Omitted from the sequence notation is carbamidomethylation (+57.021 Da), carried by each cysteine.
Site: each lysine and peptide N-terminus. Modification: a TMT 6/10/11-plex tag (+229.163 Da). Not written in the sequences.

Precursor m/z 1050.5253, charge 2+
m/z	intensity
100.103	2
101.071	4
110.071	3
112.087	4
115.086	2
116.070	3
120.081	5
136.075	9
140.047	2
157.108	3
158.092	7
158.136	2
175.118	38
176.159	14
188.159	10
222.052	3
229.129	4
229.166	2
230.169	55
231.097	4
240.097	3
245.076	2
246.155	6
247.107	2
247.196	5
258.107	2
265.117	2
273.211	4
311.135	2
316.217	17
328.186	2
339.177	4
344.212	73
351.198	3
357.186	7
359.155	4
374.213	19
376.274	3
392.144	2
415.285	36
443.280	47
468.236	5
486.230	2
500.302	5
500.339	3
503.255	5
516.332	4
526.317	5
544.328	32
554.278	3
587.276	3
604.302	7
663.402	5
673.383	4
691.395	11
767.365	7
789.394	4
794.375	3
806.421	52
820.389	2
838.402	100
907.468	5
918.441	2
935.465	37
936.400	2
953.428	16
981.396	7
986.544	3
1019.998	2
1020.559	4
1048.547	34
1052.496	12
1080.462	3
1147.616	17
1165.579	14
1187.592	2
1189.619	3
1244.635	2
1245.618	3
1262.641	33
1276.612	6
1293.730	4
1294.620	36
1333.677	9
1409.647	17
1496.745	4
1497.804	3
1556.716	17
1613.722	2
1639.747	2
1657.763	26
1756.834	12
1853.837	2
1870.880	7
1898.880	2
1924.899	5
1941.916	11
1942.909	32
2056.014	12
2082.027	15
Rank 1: NVTFDELVDAYTEQAR
Confidence: 99%
Modified residues: only the fixed ones | Theoretical neutral mass: 2099.0374 Da | Cleavages seen: 15 of 15 | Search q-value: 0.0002 | Residues the ladder does not order: none
What each peak is: 101.071 -> imm(Q), 112.087 -> imm(R-NH3), 120.081 -> imm(F), 136.075 -> imm(Y), 157.108 -> y(1)-H2O+, 158.092 -> y(1)-NH3+, 175.118 -> y(1)+, 229.129 -> y(2)-NH3+, 230.169 -> cleaved tag, 231.097 -> TE internal, 240.097 -> EQ-H2O internal, 245.076 -> DE internal, 246.155 -> y(2)+, 247.107 -> YT-H2O internal, 258.107 -> EQ internal, 265.117 -> YT internal, 316.217 -> a(1)+, 328.186 -> LVD internal, 344.212 -> b(1)+, 357.186 -> y(3)-NH3+, 359.155 -> TEQ internal, 374.213 -> y(3)+, 392.144 -> FDE internal, 415.285 -> a(2)+, 443.280 -> b(2)+, 486.230 -> y(4)-NH3+, 503.255 -> y(4)+, 516.332 -> a(3)+, 526.317 -> b(3)-H2O+, 544.328 -> b(3)+, 587.276 -> y(5)-NH3+, 604.302 -> y(5)+, 663.402 -> a(4)+, 673.383 -> b(4)-H2O+, 691.395 -> b(4)+, 767.365 -> y(6)+, 789.394 -> b(5)-NH3+, 806.421 -> b(5)+, 820.389 -> y(7)-H2O+, 838.402 -> y(7)+, 907.468 -> a(6)+, 918.441 -> b(6)-NH3+, 935.465 -> b(6)+, 936.400 -> y(8)-NH3+, 953.428 -> y(8)+, 1020.559 -> a(7)+, 1048.547 -> b(7)+, 1052.496 -> y(9)+, 1147.616 -> b(8)+, 1165.579 -> y(10)+, 1244.635 -> b(9)-H2O+, 1245.618 -> b(9)-NH3+, 1262.641 -> b(9)+, 1276.612 -> y(11)-H2O+, 1294.620 -> y(11)+, 1333.677 -> b(10)+, 1409.647 -> y(12)+, 1496.745 -> b(11)+, 1556.716 -> y(13)+, 1639.747 -> y(14)-H2O+, 1657.763 -> y(14)+, 1756.834 -> y(15)+

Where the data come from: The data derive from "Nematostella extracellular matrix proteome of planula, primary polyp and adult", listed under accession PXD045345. This sample is of Nematostella vectensis origin. Experimental condition: material: decellularized mesoglea (extracellular matrix). Enzymatic digestion was performed using trypsin. Acquired on Q Exactive.